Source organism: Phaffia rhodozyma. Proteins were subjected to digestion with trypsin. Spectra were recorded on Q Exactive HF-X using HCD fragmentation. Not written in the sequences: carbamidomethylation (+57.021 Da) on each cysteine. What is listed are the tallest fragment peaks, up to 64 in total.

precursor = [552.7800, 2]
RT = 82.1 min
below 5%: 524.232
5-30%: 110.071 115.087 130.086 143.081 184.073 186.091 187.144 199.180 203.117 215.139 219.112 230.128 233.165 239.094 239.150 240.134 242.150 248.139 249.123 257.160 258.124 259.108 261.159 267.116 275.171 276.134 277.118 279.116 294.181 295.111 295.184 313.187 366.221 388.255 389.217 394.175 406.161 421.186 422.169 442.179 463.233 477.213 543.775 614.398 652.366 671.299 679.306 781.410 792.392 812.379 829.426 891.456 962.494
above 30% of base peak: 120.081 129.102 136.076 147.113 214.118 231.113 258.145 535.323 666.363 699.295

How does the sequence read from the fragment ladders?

The precursor, m/z 552.7800 with charge state 2+, has neutral mass 1103.545 Da.

Starting from water plus a proton (19.018), the y series reads from the C-terminus:
y1 147.113: +128.095 = K
y2 275.171: +128.058 = Q
y3 388.255: +113.084 = L/I
y4 535.323: +147.068 = F
y5 666.363: +131.040 = M
y6 829.426: +163.063 = Y
Remainder from the last y ion to MH+: 275.13 = a gap, perhaps F + Q, or K + M(+15.99)

Reading, N- to C-terminus: <gap 275.13>YMFLQK (unresolved stretches are given as masses). L stands for leucine or isoleucine, which have the same mass.

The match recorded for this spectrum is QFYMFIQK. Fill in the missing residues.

275.13 Da is QF, whose residues add up to 275.127.
The peptide's calculated mass is 1103.547 Da.

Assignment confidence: 99%
Fragment ions: immonium F = 120.081 | y1-18 = 129.102 | y1-17 = 130.086 | immonium Y = 136.076 | y1 = 147.113 | int(FI-28) = 233.165 | int(IQ) = 242.150 | a2 = 248.139 | y2-18 = 257.160 | b2-18 = 258.124 | y2-17 = 258.145 | b2-17 = 259.108 | int(FI) = 261.159 | int(YM-28) = 267.116 | y2 = 275.171 | b2 = 276.134 | int(MF) = 279.116 | int(YM) = 295.111 | y3 = 388.255 | int(FIQ) = 389.217 | b3-18 = 421.186 | b3-17 = 422.169 | int(FYM) = 442.179 | y4 = 535.323 | parent-18^2 = 543.775 | y5 = 666.363 | b5-18 = 699.295 | b6-18 = 812.379 | y6 = 829.426